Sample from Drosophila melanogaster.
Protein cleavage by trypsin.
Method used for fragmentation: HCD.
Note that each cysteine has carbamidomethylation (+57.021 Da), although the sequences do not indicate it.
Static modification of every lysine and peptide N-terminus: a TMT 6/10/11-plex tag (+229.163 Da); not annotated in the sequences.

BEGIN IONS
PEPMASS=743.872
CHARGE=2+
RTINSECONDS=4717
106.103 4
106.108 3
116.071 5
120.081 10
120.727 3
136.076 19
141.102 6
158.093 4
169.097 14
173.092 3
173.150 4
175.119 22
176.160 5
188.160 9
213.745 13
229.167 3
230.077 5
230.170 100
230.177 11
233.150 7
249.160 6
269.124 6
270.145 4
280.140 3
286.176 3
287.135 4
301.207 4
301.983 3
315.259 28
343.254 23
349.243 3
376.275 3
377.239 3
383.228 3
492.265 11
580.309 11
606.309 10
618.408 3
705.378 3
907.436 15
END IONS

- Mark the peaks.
  immonium F: 120.081
immonium Y: 136.076
y1-NH3: 158.093
y1: 175.119
cleaved tag: 230.170
y2-NH3: 287.135
a1: 349.243
b1: 377.239
b2: 492.265
y4: 580.309
b3: 606.309
b4: 705.378
b6: 907.436

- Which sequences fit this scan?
  FDNVSDYLER (prob. 99%)